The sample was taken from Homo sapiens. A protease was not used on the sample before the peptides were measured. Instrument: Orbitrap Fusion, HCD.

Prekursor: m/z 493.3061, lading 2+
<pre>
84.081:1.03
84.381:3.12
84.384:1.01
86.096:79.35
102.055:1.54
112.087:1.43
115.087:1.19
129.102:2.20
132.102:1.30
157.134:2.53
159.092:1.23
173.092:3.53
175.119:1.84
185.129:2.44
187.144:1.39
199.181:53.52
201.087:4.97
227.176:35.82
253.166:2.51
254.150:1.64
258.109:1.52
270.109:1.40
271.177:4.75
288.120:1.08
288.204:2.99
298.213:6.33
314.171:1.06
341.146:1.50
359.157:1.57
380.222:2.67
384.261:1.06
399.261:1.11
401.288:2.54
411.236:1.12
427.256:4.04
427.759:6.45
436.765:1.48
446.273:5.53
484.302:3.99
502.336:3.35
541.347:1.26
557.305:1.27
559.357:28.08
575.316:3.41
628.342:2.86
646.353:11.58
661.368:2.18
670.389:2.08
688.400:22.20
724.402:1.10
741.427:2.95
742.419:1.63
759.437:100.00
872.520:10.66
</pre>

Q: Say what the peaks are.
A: 132.102 -> y1 +L | 288.204 -> y2 +R | 401.288 -> y3 +L | 502.336 -> y4 +T | 559.357 -> y5 +G | 688.400 -> y6 +E | 759.437 -> y7 +A | 380.222 -> y7^2+ | 872.520 -> y8 +L | 436.765 -> y8^2+ | 227.176 -> b2 +LL | 298.213 -> b3 +A | 427.256 -> b4 +E | 427.759 -> b8^2+ | 271.177 -> y2-17 | 384.261 -> y3-17 | 541.347 -> y5-18 | 670.389 -> y6-18 | 741.427 -> y7-18 | 199.181 -> a2 | 399.261 -> a4 | 484.302 -> precursor-18^2+ | 157.134 -> internal LA-28 | 173.092 -> internal AE-28 | 185.129 -> internal LA | 201.087 -> internal AE | 258.109 -> internal AEG | 270.109 -> internal EGT-18 | 288.120 -> internal EGT | 314.171 -> internal LAE | 359.157 -> internal AEGT | 86.096 -> imm L/I | 102.055 -> imm E | 112.087 -> imm R-17

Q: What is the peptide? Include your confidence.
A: LLAEGTLRL
Probability correct: 99%
Other possibilities: nothing close

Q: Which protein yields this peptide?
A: AP-5 complex subunit sigma-1 (AP5S1, Q9NUS5), residues 133 to 141.

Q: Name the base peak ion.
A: m/z 759.437 represents y7, namely the last 7 residues (AEGTLRL), charge 1+.